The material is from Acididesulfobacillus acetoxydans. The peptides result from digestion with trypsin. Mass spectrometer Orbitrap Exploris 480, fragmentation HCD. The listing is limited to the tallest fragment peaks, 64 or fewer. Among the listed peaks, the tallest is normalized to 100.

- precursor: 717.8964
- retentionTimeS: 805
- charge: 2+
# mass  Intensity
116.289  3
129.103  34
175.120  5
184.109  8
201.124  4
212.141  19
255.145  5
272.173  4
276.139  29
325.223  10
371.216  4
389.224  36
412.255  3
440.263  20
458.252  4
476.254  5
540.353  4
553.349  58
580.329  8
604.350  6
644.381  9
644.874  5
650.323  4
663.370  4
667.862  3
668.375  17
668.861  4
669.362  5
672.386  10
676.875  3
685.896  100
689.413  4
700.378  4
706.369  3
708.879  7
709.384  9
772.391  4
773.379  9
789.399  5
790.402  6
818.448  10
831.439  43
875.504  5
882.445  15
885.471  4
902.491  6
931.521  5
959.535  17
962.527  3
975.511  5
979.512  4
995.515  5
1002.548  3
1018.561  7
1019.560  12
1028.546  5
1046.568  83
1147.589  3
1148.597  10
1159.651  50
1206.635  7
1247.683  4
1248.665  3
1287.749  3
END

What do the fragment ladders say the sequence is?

The 2+ precursor at m/z 717.8964 corresponds to a neutral mass of 1433.778 Da.

y ladder from the C-terminus, baseline water + proton = 19.018:
y1 175.120: +156.102 = R
y2 272.173: +97.053 = P
y4 440.263: +168.090 = a gap consistent with A + P
y5 553.349: +113.086 = L/I
y6 668.375: +115.026 = D
y7 831.439: +163.064 = Y
y8 959.535: +128.096 = K
y9 1046.568: +87.033 = S
y10 1159.651: +113.083 = L/I
y11 1287.749: +128.098 = K
How far from the last y ion to MH+? 147.04 = M(+15.99)

b series, read from the N-terminus, starting from a proton (1.007):
b2 276.139: +275.132 = a gap consistent with F + Q, or K + M(+15.99)
b3 389.224: +113.085 = L/I
b4 476.254: +87.030 = S
b5 604.350: +128.096 = K
b7 882.445: +278.095 = a gap consistent with D + Y, or F + M, or M + M(+15.99)

Combined: M(ox)KLSKYDL[gap 168.090]PR. These steps give only the mass of each gap. L = Leu or Ile.

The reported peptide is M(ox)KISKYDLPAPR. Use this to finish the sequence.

168.090: PA, 168.090 by calculation
Whole peptide: calculated 1433.770 Da, measured 1433.778.

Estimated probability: 0.99
Fragment assignments: {"175.120": "y1", "201.124": "IS internal", "212.141": "b2-64", "255.145": "y2-17", "272.173": "y2", "276.139": "b2", "325.223": "b3-64", "371.216": "b3-18", "389.224": "b3", "412.255": "b4-64", "440.263": "y4", "476.254": "b4", "540.353": "b5-64", "553.349": "y5", "580.329": "y10^2", "604.350": "b5", "644.381": "y11^2", "668.375": "y6", "685.896": "p-64^2", "709.384": "p-17^2", "818.448": "b7-64", "831.439": "y7", "882.445": "b7", "959.535": "y8", "1046.568": "y9", "1159.651": "y10", "1287.749": "y11"}